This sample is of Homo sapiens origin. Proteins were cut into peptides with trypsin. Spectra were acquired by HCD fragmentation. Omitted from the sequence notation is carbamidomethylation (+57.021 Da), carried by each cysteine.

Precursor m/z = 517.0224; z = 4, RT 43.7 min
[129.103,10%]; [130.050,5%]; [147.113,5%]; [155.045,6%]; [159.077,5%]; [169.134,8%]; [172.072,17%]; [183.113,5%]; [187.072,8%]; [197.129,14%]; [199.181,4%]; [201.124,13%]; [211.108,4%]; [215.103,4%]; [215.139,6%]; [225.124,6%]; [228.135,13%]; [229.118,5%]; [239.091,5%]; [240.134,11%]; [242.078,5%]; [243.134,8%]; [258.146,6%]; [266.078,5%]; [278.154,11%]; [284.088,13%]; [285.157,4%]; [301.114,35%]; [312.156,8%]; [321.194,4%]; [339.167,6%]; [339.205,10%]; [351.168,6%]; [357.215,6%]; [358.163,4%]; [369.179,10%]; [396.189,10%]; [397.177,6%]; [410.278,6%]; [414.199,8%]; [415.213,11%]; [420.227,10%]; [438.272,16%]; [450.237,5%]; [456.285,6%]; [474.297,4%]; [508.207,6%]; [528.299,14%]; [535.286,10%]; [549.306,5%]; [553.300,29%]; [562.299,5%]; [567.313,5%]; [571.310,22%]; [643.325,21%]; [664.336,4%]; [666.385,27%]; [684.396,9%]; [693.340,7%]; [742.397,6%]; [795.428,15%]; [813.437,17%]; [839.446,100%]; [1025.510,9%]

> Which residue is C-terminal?
Lysine, i.e. K.

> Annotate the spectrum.
- 147.11: y1+
- 278.15: y2+
- 415.21: y3+
- 528.30: y4+
- 643.33: y5+
- 742.40: y6+
- 839.45: y7+
- 420.23: y7++
- 1025.51: y9+
- 258.15: b2+
- 357.22: b3+
- 456.29: b4+
- 571.31: b5+
- 684.40: b6+
- 813.44: b7+
- 129.10: y1-H2O+
- 240.13: b2-H2O+
- 339.21: b3-H2O+
- 438.27: b4-H2O+
- 553.30: b5-H2O+
- 666.39: b6-H2O+
- 795.43: b7-H2O+
- 159.08: int. GE-CO
- 169.13: int. PV-CO
- 172.07: int. NG
- 187.07: int. GE
- 197.13: int. PV
- 201.12: int. DI-CO
- 215.10: int. VD
- 215.14: int. IE-CO
- 225.12: int. IE-H2O
- 228.14: int. LN
- 229.12: int. DI
- 243.13: int. IE
- 285.16: int. LNG
- 301.11: int. NGE
- 312.16: int. PVD
- 358.16: int. DIE
- 414.20: int. ELNG
- 562.30: int. PVDLH
- 693.34: int. PVDLHM

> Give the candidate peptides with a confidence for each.
EKVVDIELNGEPVDLHMK (confidence 99%)